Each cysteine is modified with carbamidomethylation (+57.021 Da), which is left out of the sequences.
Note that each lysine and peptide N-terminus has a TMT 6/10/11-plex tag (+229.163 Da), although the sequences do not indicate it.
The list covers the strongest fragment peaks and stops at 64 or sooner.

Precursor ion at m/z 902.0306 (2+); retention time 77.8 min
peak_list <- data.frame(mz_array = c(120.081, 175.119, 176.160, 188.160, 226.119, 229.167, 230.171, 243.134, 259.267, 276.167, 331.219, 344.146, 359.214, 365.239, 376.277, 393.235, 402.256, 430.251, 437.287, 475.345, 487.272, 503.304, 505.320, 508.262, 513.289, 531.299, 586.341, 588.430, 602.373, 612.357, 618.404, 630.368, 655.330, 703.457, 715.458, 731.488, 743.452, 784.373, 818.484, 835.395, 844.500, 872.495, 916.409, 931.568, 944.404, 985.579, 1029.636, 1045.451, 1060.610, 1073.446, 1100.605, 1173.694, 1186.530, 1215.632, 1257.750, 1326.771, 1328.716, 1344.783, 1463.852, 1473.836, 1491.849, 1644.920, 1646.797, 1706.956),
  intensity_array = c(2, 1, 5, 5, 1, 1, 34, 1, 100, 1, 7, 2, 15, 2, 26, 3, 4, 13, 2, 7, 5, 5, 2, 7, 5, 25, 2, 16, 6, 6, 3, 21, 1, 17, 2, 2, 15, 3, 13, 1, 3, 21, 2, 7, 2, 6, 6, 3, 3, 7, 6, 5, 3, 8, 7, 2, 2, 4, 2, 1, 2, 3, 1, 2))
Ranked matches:
1. EATVLELN[Deamidated]DLVK	0.99
Modified residues: deamidation on N8
Chemical formula: C75[13C]8H141N15[15N]2O26
Calculated monoisotopic mass: 1802.0443 Da
Share of listed intensity explained: 61%
Protein: Large ribosomal subunit protein bL12 (rplL, P02394)
Neutral mass: 1802.047 Da
Order not shown by the fragments: none
Peak annotations:
- intact tag, 230.17
- internal LE, 243.13
- a1, 331.22
- internal LN[Deamidated]D, 344.15
- b1, 359.21
- y1, 376.28
- a2, 402.26
- b2, 430.25
- y2, 475.35
- a3, 503.30
- b3-18, 513.29
- b3, 531.30
- y3, 588.43
- a4, 602.37
- b4-18, 612.36
- b4, 630.37
- y4, 703.46
- a5, 715.46
- b5, 743.45
- y5, 818.48
- a6, 844.50
- b6, 872.50
- y6, 931.57
- b7, 985.58
- y7, 1060.61
- b8, 1100.61
- y8, 1173.69
- b9, 1215.63
- b10, 1328.72

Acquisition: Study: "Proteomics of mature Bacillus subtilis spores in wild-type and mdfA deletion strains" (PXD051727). Biological source: Bacillus subtilis PY79. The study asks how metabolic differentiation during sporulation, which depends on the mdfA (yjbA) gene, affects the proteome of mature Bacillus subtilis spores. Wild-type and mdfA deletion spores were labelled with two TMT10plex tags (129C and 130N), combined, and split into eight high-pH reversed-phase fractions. Sample details: strain: PY79; material: mature spores; extract: high pH reversed-phase peptide fraction; fraction: 2. Digested with trypsin. Instrument = Orbitrap Fusion.